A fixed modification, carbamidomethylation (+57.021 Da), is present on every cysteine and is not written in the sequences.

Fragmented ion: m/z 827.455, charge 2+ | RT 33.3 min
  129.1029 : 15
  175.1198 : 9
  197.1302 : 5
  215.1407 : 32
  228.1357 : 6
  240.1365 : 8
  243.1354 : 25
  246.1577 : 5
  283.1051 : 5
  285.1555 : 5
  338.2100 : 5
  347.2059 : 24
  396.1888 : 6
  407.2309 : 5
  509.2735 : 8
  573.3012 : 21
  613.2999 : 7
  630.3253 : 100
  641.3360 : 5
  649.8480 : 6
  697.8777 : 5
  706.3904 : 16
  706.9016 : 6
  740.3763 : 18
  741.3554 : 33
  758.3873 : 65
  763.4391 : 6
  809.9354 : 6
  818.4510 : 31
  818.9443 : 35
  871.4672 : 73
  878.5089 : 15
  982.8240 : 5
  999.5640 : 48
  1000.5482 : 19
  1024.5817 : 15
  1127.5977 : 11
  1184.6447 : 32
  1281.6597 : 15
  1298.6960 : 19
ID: ELLNGQKLQGPETAR
Chance of being right: 99%
Theoretical neutral mass: 1652.8846 Da
Explained intensity: 87%
Order taken from the database: E1-L2, G5-Q6, P11-E12
Peak annotations: 175.12 is y1, 246.16 is y2, 347.21 is y3, 573.30 is y5, 630.33 is y6, 758.39 is y7, 871.47 is y8, 999.56 is y9, 1184.64 is y11, 1298.70 is y12, 649.85 is y12++, 706.39 is y13++, 243.14 is b2, 1024.58 is b9, 613.30 is y6-NH3, 740.38 is y7-H2O, 741.36 is y7-NH3, 1281.66 is y12-NH3, 641.34 is y12-NH3++, 697.88 is y13-NH3++, 338.21 is b3-H2O, 509.27 is b5-H2O, 878.51 is b8-H2O, 215.14 is a2, 818.45 is precursor-H2O++, 818.94 is precursor-NH3++, 228.14 is LN internal, 285.16 is LNG internal

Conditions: The sample originates from Homo sapiens. Proteins were subjected to digestion with trypsin. Precursor fragmentation: HCD.